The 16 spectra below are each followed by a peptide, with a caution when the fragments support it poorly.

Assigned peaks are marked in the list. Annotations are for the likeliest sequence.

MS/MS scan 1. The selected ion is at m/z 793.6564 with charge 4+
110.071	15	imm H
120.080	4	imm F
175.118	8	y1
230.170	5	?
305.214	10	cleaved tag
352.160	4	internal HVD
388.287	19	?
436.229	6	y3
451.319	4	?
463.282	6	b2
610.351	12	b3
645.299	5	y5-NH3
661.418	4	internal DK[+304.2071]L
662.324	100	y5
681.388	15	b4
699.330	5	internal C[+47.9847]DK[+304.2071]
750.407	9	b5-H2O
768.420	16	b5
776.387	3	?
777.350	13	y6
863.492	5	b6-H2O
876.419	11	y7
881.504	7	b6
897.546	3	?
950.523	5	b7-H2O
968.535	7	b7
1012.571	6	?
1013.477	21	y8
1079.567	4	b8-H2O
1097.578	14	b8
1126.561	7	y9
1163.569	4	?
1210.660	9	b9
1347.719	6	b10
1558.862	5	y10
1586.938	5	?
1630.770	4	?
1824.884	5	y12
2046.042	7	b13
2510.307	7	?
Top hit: [+304.2071]-GTFASLSELHC[+47.9847]DK[+304.2071]LHVDPENFR - 40%; alternatively another sequence or form - 60%

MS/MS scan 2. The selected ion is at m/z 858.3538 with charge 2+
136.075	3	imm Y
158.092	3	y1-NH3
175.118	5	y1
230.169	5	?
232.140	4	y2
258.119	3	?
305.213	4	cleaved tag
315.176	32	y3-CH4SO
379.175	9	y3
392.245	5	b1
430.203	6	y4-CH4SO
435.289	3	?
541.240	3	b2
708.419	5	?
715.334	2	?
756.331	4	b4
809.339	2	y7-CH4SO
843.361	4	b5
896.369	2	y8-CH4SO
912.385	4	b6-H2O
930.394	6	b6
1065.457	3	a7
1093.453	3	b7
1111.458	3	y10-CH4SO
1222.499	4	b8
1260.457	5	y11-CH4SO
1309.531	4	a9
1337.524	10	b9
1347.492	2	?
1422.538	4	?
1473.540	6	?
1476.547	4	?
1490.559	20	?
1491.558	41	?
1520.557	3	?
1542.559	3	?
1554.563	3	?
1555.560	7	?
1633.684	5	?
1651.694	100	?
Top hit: [+304.2071]-SC[+45.9877]TNSSYEDM[+15.9949]GR - 90%
Protein match: Aconitate hydratase, mitochondrial (Aco2, Q99KI0) | Protein's organism: Mus musculus

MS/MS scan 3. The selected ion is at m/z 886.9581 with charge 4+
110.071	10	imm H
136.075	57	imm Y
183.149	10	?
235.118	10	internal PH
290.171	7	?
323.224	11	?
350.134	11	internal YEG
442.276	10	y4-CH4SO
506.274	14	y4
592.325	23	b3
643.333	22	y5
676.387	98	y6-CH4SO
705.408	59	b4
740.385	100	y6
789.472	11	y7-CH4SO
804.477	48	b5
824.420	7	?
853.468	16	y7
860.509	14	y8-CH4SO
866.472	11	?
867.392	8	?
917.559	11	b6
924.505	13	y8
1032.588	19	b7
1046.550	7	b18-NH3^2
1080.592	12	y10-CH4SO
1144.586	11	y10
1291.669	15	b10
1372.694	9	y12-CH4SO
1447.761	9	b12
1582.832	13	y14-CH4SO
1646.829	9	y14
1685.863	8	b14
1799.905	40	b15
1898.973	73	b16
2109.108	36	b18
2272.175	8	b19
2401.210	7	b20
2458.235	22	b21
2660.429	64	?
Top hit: [TMTpro]-T[Formyl]TGIVLDSGDGVTHNVPIYEGYALPHAIM[Oxidation]R - 45%; alternatively [TMTpro]-TT[Formyl]GIVLDSGDGVTHNVPIYEGYALPHAIM[Oxidation]R - 45%

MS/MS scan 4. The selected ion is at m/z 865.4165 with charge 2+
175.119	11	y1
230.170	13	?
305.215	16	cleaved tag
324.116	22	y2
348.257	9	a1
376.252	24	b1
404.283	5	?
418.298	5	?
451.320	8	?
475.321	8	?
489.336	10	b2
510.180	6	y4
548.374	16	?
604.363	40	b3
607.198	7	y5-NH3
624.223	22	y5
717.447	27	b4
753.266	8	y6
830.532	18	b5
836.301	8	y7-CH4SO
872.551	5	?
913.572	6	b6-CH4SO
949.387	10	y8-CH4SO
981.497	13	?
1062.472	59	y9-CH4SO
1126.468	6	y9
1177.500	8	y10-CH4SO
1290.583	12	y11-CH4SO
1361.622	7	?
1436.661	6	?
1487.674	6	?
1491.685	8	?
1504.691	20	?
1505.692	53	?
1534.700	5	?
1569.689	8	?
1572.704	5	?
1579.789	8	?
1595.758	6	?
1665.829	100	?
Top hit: [+304.2071]-ALDLLM[+15.9949]ENGEC[+45.9877]R - 90%
Protein match: Succinate dehydrogenase [ubiquinone] flavoprotein subunit, mitochondrial (Sdha, Q8K2B3) | Protein's organism: Mus musculus

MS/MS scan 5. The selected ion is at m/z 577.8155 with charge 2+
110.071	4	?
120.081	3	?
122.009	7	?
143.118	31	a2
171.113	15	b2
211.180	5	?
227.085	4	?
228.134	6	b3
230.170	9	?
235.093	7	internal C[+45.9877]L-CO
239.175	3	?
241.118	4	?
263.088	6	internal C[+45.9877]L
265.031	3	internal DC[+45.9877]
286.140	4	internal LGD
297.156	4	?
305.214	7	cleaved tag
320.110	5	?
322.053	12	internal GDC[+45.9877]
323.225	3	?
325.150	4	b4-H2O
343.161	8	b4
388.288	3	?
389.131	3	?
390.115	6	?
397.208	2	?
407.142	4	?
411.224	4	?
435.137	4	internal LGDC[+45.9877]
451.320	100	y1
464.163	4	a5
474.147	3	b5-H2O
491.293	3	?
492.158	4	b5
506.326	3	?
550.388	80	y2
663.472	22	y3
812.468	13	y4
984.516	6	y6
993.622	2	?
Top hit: GLGDC[+45.9877]LVK[+304.2071] - 90%
Protein match: ADP/ATP translocase 2 (Slc25a5, P51881) | Protein's organism: Mus musculus

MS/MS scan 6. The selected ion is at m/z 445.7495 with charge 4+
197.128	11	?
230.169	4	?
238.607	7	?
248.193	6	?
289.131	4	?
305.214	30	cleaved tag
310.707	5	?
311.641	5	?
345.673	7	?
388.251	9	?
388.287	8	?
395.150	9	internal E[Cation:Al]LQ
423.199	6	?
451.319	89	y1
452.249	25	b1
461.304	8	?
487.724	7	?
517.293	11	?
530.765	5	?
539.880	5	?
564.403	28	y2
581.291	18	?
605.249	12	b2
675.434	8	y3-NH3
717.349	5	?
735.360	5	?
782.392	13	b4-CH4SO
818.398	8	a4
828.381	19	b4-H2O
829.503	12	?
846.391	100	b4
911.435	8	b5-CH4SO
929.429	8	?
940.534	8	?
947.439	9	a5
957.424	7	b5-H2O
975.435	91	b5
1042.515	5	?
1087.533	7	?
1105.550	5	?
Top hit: [TMTpro]-M[Oxidation]ELQEIQLK[TMTpro] + an aluminium ion in place of three protons (+23.958 Da) (site open) - 45%; alternatively [TMTpro]-M[Oxidation]EIQEIQLK[TMTpro] with an aluminium ion in place of three protons (+23.958 Da); the site is not settled - 45%

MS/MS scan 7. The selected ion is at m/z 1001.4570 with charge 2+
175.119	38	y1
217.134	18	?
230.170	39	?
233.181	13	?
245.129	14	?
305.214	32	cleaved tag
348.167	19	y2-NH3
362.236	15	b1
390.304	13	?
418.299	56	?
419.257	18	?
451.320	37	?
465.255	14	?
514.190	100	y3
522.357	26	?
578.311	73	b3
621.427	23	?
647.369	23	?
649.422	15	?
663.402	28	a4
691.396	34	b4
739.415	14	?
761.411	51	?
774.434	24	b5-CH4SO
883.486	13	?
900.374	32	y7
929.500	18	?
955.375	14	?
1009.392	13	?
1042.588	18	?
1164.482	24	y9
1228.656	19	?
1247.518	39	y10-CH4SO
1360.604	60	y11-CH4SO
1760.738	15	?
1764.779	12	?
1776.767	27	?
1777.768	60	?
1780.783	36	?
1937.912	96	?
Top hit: [+304.2071]-GTDIM[+15.9949]YTGTLDC[+45.9877]W[+3.9949]R - 40%; alternatively another sequence or form - 60%

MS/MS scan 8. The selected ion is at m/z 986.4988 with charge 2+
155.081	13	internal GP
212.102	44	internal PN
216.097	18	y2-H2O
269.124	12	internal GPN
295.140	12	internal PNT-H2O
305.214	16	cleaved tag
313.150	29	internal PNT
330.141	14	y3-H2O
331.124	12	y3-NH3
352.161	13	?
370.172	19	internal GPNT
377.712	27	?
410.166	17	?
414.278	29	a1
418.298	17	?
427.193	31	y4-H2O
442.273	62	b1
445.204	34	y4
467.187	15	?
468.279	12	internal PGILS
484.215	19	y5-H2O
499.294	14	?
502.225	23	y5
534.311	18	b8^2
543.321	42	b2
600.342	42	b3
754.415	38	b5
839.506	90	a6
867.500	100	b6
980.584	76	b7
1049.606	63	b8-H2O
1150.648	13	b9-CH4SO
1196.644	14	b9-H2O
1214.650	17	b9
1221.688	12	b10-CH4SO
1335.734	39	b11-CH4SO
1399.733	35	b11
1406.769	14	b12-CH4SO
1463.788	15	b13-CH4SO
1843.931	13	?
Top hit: [TMTpro]-HTGPGILSM[Oxidation]ANAGPNTN - 99%
Precursor mass error: +1.3 ppm | Protein match: Peptidyl-prolyl cis-trans isomerase A (Ppia, P17742) | Protein's organism: Mus musculus

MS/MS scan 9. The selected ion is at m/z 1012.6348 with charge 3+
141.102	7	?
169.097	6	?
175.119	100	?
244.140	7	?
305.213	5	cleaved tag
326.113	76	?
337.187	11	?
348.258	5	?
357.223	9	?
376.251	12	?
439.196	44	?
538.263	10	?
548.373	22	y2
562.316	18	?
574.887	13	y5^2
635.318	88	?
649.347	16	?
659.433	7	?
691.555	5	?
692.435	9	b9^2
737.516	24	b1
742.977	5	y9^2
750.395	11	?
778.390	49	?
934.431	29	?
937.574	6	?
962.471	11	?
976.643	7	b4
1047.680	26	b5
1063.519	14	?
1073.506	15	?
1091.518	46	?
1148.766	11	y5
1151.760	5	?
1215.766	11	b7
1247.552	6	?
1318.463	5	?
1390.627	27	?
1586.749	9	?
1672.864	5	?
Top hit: [TMTpro]-K[TMTpro]PAAAPAPAPAPAPAPAK[TMTpro]PK[TMTpro] - 90%
Precursor mass error: +0.8 ppm | Protein match: Myosin light chain 1/3, skeletal muscle isoform (Myl1, P05977) | Protein's organism: Mus musculus

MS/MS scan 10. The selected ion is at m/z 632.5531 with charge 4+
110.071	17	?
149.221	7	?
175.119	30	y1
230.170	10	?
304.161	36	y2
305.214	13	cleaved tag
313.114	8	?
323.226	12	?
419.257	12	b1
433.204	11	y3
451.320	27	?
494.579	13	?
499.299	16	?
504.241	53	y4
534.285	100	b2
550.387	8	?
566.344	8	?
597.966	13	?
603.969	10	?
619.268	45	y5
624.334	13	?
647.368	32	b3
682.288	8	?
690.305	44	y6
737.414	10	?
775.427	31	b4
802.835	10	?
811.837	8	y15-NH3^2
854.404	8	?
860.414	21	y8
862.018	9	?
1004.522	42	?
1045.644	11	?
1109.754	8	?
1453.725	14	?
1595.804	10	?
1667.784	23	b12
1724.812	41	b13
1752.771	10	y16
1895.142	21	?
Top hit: [TMTpro]-NDLQLQVQAEADGLADAEER and a calcium ion in place of two protons (+37.947 Da), position not fixed by the fragments - 90%
Protein match: Myosin-4 (Myh4, Q5SX39) | Protein's organism: Mus musculus

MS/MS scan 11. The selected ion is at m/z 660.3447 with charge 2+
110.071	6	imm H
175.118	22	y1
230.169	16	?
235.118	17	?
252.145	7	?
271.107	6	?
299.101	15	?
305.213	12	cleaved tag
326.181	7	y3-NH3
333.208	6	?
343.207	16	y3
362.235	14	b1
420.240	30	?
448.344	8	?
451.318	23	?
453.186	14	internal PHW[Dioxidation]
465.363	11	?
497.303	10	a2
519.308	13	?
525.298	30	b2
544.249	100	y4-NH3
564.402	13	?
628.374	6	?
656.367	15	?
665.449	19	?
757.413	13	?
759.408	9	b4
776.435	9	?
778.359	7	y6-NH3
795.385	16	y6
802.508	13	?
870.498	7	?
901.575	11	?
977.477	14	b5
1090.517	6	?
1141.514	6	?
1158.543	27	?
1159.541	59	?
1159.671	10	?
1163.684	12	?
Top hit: [TMTpro]-GYPHW[Dioxidation]PAR - 90%
Precursor mass error: +0.4 ppm

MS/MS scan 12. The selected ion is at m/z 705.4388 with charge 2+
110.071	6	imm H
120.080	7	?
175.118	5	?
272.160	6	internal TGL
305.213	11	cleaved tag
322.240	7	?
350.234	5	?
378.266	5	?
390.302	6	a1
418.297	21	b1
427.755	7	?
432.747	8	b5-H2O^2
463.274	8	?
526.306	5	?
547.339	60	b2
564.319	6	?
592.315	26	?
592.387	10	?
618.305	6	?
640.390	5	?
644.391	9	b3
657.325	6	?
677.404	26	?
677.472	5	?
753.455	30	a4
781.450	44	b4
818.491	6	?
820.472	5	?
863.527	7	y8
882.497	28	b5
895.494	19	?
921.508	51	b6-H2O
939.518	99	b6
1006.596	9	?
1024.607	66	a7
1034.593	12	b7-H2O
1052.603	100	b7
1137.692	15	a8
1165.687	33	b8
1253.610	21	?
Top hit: [TMTpro]-IEPHTGLLLL - 99%
Precursor mass error: +1.1 ppm | Protein match: Desmoplakin (Dsp, E9Q557) | Protein's organism: Mus musculus

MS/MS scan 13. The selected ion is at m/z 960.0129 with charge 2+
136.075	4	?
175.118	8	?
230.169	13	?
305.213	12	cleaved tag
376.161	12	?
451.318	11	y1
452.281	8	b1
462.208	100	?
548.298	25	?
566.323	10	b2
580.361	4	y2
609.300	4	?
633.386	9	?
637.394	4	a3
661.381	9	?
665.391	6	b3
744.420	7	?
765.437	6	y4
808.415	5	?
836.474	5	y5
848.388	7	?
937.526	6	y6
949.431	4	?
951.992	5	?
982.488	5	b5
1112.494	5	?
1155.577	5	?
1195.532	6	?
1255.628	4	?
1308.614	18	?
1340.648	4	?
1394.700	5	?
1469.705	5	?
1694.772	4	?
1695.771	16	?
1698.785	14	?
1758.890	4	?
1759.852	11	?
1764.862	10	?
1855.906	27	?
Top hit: [TMTpro]-FNVW[Oxidation]DTAGQEK[TMTpro] - 75%; alternatively another sequence or form - 25%

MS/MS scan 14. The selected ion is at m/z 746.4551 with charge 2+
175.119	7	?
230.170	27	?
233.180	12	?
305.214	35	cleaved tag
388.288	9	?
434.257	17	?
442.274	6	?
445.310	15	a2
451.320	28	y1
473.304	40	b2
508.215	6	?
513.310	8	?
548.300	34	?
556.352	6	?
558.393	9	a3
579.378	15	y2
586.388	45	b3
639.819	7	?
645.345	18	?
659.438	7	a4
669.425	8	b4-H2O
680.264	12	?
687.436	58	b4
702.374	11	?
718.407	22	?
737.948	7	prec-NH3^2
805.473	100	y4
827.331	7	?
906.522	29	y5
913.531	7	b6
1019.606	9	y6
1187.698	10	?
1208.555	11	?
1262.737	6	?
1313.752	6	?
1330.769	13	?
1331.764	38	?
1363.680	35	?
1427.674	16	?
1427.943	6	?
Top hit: [TMTpro]-PALTPEQK[TMTpro] - 98%
Precursor mass error: +0.2 ppm

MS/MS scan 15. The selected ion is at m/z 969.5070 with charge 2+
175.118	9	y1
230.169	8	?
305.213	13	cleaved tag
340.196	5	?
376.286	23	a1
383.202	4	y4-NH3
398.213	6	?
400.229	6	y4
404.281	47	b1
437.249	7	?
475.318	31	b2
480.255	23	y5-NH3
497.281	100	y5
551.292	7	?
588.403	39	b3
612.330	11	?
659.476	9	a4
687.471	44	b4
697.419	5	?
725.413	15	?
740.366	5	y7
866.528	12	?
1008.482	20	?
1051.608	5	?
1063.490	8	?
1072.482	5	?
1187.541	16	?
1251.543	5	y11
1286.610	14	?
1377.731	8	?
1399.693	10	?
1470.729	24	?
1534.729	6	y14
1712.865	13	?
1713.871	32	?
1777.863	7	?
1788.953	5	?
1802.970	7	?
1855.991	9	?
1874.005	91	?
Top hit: [TMTpro]-VALVYGQM[Dioxidation]NEPPGAR - 85%; alternatively another sequence or form - 15%
Precursor mass error: -0.4 ppm | Protein match: ATP synthase F(1) complex catalytic subunit beta, mitochondrial (Atp5f1b, P56480) | Protein's organism: Mus musculus

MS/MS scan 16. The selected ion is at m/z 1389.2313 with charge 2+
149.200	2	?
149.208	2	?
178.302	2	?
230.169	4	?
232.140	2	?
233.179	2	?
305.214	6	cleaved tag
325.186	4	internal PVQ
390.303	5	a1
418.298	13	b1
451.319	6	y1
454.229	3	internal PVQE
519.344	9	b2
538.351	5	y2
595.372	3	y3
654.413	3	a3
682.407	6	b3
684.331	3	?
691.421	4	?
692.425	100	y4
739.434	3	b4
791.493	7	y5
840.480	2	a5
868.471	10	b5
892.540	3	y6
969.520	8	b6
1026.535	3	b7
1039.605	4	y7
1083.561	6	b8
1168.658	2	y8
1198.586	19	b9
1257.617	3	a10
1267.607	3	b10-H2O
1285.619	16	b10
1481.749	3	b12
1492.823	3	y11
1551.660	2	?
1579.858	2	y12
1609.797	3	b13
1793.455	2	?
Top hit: [TMTpro]-ITYGETGGN[Deamidated]SPVQEFTVPGSK[TMTpro] - 99%
Precursor mass error: +2.3 ppm | Protein match: Fibronectin (Fn1, P11276) | Protein's organism: Mus musculus

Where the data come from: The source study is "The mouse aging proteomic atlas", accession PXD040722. Sample from Mus musculus. Proteins were cut into peptides with trypsin. Acquisition was done on Orbitrap Fusion Lumos.